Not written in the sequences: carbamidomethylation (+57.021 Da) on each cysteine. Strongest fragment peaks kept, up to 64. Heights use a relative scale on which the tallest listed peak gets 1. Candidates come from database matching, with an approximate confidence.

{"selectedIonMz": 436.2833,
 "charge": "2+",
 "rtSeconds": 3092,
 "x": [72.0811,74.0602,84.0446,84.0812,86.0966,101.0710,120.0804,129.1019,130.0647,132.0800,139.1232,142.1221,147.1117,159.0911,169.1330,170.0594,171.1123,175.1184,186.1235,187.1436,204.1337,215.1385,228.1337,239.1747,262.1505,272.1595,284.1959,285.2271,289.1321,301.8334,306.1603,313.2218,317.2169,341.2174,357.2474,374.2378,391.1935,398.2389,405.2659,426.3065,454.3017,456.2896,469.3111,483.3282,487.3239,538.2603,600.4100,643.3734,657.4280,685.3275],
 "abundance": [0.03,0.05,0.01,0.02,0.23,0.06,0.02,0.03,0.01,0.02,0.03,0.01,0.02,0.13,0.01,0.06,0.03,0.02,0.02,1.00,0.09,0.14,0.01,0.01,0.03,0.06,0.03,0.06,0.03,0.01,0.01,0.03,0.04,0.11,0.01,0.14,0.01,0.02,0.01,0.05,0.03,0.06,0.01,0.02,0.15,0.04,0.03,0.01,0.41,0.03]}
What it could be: {"TLGIIGLGK": "99%"}
Modified residues: none
Chemical formula: C40H74N10O11
Monoisotopic mass: 870.5539 Da
Error: -2.1 ppm
Matched intensity: 74%
Backbone bonds with an ion: 7 of 8
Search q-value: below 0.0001
Protein's organism: Sordaria macrospora
Observed mass: 870.552 Da
Stretches of unproven order: T1-L2
Annotated peaks: {"147.1117": "y(1)", "204.1337": "y(2)", "317.2169": "y(3)", "374.2378": "y(4)", "487.3239": "y(5)", "600.4100": "y(6)", "657.4280": "y(7)", "215.1385": "b(2)", "272.1595": "b(3)", "129.1019": "y(1)-H2O", "186.1235": "y(2)-H2O", "74.0602": "a(1)", "187.1436": "a(2)", "171.1123": "int(LG)", "228.1337": "int(GLG)", "284.1959": "int(LGI)", "341.2174": "int(GIIG)", "84.0812": "Imm-K-NH3", "86.0966": "Imm-L/I"}

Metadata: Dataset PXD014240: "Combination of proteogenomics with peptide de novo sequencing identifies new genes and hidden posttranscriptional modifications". The sample was sourced from Sordaria macrospora. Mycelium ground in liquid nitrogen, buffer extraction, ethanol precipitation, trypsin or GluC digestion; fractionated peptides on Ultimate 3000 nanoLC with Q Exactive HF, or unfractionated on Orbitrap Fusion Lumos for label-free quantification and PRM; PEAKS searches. The sample: strain: R19027 (wild type); genotype: wild type; genome: PRJNA391581; material: mycelium; time: 7 days; medium: BMM liquid medium; method: trypsin digestion, pH 8. Enzyme: trypsin.